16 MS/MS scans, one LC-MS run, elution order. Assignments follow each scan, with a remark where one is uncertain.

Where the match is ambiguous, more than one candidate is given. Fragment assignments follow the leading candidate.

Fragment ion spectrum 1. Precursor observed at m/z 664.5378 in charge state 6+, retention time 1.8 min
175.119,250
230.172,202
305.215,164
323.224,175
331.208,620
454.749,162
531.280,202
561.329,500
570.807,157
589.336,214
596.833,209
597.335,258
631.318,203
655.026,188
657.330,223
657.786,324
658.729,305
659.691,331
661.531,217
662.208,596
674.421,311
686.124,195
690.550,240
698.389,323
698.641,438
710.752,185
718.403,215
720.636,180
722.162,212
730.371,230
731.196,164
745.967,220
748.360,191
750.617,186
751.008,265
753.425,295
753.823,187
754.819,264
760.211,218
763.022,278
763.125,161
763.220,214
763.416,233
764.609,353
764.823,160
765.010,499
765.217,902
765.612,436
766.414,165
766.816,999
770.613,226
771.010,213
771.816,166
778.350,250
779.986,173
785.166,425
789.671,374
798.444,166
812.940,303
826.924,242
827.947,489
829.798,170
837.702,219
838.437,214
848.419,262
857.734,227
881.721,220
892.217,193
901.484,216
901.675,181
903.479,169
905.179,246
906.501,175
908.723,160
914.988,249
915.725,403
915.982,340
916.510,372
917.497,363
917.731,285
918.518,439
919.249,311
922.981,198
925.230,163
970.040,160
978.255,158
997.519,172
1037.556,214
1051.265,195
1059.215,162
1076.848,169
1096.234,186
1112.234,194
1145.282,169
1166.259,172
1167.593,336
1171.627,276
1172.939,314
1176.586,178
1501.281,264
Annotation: -
Putative peptide: unknown

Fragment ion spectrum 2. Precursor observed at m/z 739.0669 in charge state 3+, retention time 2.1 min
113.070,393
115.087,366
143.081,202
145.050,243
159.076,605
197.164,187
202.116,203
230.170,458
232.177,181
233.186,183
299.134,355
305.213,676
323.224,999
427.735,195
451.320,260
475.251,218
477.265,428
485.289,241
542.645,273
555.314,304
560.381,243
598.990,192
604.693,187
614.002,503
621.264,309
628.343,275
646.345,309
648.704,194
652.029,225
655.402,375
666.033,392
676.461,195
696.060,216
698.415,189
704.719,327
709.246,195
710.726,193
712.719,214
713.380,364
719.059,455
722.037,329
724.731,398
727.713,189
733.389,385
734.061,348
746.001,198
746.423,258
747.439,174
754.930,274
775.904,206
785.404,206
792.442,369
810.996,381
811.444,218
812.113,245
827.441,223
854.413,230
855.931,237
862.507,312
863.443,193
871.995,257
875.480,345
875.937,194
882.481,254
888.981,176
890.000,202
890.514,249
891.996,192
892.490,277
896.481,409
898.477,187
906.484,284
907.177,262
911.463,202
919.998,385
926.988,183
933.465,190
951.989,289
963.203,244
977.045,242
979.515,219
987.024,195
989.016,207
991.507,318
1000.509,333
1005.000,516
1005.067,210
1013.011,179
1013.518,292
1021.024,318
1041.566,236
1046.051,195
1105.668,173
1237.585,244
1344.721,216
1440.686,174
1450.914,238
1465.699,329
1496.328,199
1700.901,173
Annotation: -
Putative peptide: no confident match

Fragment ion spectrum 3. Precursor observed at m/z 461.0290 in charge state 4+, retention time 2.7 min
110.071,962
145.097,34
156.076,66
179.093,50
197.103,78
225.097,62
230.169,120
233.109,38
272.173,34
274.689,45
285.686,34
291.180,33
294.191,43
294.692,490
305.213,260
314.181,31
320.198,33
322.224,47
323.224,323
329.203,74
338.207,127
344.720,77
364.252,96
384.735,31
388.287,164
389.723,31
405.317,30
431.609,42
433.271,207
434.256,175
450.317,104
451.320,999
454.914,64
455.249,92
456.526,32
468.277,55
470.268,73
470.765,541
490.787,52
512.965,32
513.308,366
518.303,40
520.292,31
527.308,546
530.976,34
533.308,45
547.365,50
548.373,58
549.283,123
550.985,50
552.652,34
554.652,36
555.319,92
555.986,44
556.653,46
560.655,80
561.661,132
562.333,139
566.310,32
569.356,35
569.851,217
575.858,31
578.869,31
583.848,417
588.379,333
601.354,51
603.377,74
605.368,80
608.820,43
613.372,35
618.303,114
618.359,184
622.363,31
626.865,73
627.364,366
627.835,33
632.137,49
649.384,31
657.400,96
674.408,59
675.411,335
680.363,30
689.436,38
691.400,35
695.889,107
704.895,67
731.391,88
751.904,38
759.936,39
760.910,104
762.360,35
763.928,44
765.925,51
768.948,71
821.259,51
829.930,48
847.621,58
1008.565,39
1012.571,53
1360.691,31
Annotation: -
Putative peptide: no peptide assigned

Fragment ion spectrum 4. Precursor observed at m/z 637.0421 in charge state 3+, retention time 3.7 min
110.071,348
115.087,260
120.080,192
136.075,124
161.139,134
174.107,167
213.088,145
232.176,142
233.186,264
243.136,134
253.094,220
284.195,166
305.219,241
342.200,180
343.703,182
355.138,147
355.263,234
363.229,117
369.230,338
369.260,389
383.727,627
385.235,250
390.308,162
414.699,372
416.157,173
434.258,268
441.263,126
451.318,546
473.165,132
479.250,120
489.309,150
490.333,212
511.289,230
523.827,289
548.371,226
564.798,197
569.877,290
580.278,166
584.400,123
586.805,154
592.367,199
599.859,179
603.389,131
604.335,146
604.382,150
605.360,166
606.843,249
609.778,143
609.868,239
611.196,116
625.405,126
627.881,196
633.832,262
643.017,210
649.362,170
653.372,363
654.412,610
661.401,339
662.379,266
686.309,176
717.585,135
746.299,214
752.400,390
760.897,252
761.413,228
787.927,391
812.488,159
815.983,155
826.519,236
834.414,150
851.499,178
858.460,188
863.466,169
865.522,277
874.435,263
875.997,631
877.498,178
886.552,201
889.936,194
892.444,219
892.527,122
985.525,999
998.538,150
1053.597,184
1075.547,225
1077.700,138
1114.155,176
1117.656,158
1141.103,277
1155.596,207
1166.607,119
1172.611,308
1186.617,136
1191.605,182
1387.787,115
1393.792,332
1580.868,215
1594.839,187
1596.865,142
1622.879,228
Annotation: -
Putative peptide: no confident match

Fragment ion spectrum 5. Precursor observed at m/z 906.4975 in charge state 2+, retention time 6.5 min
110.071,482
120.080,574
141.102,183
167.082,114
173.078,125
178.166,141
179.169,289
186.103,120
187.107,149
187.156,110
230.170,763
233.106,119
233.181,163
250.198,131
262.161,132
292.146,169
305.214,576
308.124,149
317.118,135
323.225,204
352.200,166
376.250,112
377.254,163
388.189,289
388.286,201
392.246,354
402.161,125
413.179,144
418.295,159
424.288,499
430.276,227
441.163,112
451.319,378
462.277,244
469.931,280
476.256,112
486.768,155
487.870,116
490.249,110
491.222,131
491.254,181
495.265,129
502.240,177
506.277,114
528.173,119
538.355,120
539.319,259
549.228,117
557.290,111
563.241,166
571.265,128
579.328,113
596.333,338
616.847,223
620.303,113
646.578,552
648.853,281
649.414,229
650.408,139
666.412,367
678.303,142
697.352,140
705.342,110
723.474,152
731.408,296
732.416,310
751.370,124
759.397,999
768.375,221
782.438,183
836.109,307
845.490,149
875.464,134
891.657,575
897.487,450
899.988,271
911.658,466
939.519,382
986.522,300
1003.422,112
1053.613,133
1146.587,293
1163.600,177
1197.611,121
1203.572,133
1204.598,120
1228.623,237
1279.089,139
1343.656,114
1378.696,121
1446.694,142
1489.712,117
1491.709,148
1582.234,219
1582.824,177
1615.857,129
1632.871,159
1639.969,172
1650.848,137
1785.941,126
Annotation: -
Putative peptide: unknown

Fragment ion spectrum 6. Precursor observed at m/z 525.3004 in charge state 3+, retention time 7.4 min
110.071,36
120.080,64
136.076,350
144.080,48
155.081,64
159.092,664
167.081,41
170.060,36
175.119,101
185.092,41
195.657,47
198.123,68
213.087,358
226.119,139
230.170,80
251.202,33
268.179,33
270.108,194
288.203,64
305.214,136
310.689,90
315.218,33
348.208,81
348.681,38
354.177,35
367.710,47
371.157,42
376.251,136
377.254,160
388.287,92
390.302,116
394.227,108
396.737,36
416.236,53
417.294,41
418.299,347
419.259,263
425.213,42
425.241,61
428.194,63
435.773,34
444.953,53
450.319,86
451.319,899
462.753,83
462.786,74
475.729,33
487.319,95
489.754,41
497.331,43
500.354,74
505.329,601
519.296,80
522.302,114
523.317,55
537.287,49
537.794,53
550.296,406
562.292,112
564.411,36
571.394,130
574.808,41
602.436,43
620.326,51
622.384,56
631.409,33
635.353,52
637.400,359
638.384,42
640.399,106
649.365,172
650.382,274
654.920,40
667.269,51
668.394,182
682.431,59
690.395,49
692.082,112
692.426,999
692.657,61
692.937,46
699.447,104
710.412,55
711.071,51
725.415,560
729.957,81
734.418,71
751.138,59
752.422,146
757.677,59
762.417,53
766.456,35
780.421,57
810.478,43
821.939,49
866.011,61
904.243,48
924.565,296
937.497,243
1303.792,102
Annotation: 451.319 y1, 159.092 imm(W), 505.329 b2, 725.415 b4, 637.400 y2, 213.087 internal-PD, 136.076 imm(Y), 418.299 b1, 650.382 b3-H2O, 937.497 b6, 270.108 internal-GPD, 668.394 b3, 752.422 y3, 305.214 tag ion, 390.302 a1, 640.399 a3, 487.319 b2-H2O, 310.689 y2-NH3++, 519.296 p-H2O+++, 734.418 y3-H2O, 155.081 internal-GP, 425.241 y4++, 416.236 y4-H2O++, 367.710 y3-H2O++, 185.092 internal-PD-CO
Putative peptide: [TMTpro]-ISYGPDWK[TMTpro]
Reliability: 0.95
Calculated monoisotopic mass: 1572.8797 Da; Precursor error: -0.2 ppm; Matched intensity: 49%
Likely co-fragmented peptide: [TMTpro]-NMVPQQALVIR, charge 3, m/z 524.98; its peaks: 175.119 y1, 288.203 y2, 500.354 y4, 550.296 b2, 571.394 y5, 649.365 b3, 699.447 y6, 924.565 y8

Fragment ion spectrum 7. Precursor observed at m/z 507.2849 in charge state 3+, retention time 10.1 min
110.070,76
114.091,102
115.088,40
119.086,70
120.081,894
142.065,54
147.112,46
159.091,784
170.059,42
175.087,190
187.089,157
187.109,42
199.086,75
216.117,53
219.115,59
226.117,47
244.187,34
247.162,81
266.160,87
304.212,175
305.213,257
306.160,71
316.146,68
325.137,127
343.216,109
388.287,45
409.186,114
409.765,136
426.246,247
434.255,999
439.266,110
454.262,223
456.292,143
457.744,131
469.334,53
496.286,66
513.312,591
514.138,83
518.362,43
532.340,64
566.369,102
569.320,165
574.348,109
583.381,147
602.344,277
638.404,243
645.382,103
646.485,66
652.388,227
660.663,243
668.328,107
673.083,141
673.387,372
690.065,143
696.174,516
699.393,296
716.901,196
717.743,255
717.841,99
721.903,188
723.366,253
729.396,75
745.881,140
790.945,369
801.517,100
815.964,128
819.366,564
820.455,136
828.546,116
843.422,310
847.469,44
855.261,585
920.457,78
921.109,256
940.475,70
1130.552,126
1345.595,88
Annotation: -
Putative peptide: none found

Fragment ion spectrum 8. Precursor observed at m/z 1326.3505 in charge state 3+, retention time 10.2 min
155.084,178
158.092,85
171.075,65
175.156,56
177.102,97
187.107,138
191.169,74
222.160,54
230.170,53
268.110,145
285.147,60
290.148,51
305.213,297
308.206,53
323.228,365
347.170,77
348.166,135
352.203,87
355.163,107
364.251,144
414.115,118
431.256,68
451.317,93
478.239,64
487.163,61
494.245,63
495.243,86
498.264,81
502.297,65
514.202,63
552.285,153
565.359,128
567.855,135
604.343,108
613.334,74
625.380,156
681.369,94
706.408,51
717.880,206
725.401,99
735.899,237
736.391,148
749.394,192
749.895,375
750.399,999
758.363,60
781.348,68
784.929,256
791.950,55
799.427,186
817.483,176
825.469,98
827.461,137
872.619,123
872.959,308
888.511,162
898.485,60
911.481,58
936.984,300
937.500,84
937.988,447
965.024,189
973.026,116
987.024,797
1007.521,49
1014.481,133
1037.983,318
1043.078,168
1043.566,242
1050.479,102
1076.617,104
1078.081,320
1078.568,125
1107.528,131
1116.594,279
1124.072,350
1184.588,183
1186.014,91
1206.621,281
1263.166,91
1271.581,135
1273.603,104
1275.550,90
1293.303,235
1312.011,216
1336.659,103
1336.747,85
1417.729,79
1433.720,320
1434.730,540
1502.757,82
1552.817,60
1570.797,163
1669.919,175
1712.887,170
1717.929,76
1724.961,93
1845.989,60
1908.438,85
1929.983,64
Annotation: -
Putative peptide: no peptide assigned

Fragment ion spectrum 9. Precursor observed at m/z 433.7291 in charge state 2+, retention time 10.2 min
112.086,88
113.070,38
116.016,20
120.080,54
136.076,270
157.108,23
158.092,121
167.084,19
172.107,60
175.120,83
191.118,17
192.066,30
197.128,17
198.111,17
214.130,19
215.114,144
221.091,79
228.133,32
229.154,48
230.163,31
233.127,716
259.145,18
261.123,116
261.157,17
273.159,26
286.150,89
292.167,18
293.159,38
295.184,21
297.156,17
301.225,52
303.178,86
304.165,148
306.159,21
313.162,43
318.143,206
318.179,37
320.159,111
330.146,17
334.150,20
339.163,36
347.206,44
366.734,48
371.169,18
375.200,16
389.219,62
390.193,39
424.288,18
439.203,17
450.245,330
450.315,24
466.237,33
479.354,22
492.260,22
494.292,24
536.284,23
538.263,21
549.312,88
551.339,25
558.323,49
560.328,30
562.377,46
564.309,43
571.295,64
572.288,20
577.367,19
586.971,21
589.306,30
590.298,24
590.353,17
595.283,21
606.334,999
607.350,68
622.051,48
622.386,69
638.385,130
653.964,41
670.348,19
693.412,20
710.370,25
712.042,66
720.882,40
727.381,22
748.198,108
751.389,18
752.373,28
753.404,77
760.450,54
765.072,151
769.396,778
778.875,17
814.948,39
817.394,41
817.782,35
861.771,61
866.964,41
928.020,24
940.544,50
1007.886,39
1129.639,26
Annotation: -
Putative peptide: not identified

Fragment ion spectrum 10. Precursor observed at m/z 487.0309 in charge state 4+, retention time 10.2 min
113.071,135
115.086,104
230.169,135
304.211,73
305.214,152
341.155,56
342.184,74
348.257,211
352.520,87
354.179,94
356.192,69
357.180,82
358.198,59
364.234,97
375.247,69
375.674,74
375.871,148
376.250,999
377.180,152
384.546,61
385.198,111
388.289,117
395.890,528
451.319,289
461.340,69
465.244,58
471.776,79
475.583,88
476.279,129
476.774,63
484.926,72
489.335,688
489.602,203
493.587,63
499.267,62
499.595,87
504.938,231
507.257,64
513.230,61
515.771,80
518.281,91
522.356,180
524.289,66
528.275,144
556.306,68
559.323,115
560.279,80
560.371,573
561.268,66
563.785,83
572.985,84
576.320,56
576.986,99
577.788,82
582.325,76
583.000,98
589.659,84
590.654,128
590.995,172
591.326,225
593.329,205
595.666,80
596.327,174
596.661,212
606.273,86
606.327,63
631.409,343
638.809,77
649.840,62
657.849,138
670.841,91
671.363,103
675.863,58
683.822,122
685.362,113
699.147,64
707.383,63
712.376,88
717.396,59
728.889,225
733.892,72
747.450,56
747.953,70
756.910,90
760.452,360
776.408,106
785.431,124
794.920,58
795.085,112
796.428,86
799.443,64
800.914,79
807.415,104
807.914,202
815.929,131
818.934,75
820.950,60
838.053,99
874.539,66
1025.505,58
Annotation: -
Putative peptide: not identified

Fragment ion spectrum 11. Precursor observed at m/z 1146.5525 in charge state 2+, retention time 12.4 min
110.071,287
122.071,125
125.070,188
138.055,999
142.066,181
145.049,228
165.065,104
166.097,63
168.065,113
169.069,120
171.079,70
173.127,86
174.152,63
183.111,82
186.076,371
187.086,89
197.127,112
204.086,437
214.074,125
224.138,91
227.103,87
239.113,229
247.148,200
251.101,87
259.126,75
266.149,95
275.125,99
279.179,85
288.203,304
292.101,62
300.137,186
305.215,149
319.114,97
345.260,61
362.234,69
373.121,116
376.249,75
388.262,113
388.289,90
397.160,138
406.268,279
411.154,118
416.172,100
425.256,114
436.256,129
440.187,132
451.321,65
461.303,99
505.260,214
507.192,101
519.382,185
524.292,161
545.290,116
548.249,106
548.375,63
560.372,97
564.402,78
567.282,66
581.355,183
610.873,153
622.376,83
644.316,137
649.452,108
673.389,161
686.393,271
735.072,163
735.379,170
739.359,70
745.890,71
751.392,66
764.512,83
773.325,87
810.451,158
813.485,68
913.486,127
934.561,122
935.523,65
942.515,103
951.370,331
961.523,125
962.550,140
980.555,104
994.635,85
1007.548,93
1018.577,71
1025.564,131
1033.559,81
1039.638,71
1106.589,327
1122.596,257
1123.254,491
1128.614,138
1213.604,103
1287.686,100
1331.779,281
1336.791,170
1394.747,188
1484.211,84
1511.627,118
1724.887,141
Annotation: -
Putative peptide: unknown

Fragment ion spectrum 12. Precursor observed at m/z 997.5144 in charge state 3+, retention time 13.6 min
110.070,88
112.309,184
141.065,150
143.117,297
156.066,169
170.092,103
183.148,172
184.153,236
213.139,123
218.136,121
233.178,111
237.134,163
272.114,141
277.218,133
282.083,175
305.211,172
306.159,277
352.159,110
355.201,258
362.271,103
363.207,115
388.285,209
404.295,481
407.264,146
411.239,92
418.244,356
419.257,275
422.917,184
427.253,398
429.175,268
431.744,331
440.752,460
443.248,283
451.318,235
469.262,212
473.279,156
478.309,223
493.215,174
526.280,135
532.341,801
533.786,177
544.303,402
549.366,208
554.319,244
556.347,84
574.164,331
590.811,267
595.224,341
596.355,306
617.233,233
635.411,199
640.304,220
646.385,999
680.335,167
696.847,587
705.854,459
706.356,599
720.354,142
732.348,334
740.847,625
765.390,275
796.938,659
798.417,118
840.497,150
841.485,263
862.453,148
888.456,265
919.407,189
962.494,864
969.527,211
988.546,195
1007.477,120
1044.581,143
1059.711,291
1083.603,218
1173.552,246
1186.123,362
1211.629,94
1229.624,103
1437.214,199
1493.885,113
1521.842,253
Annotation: 646.385 b3, 532.341 b2, 706.356 b9++ iso1, 696.847 b9-H2O++, 440.752 b5++, 705.854 b9++, 431.744 b5-H2O++, 419.257 b1, 590.811 b7++, 451.318 y1, 969.527 y5-H2O, 533.786 b6++, 305.211 tag ion, 1044.581 y6, 363.207 y3-H2O++, 110.070 imm(H)
Putative peptide: [TMTpro]-NLNPHWNETFLFEGFPYEK[TMTpro]
Reliability: 0.55

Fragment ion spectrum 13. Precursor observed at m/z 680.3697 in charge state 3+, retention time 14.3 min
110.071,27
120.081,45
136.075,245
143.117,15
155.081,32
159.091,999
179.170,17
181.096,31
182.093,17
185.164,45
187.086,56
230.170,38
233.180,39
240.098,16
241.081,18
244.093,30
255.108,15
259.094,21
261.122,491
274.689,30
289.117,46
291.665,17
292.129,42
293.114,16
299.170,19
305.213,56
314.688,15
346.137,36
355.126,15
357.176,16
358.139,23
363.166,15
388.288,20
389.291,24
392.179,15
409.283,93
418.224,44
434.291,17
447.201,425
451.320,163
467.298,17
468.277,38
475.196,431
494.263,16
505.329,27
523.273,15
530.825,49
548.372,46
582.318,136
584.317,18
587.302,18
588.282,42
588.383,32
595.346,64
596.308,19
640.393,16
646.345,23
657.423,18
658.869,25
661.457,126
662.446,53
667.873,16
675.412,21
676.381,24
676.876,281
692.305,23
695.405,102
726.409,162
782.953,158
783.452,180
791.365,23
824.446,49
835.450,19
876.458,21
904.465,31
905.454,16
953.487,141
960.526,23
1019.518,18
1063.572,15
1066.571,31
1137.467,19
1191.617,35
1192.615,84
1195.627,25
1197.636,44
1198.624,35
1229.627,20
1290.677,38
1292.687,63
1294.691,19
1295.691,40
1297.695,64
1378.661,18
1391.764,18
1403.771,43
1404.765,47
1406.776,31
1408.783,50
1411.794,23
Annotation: -
Putative peptide: none found

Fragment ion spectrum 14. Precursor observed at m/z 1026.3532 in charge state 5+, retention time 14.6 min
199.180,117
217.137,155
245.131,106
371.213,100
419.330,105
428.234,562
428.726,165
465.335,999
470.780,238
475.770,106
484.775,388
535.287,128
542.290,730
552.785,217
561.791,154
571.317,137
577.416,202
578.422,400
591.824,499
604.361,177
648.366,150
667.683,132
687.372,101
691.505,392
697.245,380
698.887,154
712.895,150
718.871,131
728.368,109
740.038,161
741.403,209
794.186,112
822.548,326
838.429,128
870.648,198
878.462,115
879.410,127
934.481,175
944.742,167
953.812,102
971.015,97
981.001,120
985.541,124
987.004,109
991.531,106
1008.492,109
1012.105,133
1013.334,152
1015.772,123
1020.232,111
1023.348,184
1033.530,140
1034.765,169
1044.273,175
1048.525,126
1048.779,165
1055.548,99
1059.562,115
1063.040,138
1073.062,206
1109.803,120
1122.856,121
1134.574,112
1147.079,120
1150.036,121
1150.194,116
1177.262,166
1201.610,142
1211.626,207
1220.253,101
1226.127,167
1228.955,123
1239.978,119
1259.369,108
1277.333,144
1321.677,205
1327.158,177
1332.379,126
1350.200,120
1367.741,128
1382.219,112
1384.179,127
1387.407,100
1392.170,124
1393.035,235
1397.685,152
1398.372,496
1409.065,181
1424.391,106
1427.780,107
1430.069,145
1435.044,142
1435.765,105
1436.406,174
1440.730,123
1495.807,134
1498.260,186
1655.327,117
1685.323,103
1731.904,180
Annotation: -
Putative peptide: not identified

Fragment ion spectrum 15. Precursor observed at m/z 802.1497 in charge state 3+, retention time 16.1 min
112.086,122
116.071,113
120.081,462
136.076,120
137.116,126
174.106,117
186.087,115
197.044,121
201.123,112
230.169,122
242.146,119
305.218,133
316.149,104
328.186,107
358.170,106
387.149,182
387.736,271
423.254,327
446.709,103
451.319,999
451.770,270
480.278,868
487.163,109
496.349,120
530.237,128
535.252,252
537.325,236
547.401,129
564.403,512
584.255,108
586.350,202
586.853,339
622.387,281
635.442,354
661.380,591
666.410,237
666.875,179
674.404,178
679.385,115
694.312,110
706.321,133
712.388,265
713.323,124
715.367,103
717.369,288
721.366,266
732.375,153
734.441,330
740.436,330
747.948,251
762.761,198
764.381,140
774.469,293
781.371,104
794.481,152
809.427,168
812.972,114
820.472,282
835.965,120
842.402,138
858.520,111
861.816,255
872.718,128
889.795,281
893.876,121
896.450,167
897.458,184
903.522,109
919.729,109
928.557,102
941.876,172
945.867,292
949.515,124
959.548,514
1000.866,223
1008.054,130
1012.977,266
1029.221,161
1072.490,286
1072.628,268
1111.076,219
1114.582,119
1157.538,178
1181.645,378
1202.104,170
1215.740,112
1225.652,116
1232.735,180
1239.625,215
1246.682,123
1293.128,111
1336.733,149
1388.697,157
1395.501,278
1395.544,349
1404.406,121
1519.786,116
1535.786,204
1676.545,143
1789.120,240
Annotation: 451.319 y1, 661.380 b4, 959.548 b8, 564.403 y2, 635.442 y3, 774.469 b5, 1072.628 b9, 1215.740 y9-H2O
Putative peptide: [TMTpro]-DVAAIAGGLVDAEALVALK[TMTpro]
Reliability: 0.90
Calculated monoisotopic mass: 2403.4234 Da; Precursor error: +1.6 ppm; Matched intensity: 17%

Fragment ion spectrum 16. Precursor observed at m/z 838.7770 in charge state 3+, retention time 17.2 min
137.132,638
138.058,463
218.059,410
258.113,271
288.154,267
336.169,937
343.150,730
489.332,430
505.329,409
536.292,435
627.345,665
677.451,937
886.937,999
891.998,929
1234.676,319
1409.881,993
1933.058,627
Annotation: -
Putative peptide: not identified

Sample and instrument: The sample was sourced from Homo sapiens. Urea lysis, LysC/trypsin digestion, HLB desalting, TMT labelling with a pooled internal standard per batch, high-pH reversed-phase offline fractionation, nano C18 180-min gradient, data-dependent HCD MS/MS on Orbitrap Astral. Experimental condition: run type: fraction series; material: spinal cord tissue; extract: high-pH reversed-phase peptide fraction; fraction: 06. The peptides result from digestion with trypsin. Fragment spectra were generated by HCD and measured on Orbitrap Astral.